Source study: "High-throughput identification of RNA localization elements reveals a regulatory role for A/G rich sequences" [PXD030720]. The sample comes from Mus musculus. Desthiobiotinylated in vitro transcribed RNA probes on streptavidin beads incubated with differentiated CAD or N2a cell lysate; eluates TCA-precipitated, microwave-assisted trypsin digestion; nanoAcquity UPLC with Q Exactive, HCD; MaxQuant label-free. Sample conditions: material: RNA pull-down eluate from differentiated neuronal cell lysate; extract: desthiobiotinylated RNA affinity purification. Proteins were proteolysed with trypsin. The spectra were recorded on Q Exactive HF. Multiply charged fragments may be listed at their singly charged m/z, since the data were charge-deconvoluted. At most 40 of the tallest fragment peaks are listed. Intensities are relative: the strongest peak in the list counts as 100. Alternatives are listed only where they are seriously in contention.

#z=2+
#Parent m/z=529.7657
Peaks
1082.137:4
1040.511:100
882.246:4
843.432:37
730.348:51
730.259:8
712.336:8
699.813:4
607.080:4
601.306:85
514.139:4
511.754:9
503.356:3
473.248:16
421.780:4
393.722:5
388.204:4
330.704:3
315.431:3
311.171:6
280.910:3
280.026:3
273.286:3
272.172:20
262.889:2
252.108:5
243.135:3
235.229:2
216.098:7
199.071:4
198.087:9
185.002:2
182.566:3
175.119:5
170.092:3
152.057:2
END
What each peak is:
ion	m/z
y1	175.12
y2	272.17
y4	473.25
y6	601.31
y7	730.35
y8	843.43
b2	216.10
y7-H2O	712.34
b2-H2O	198.09
b2-NH3	199.07
b3-H2O	311.17
internal LE	243.14
First choice: QSLEGASNPR
Confidence: 99%
PTMs: none
Theoretical neutral mass: 1057.5152 Da
Precursor error: +1.5 ppm
Taxon: Mus musculus
Measured neutral mass: 1057.517 Da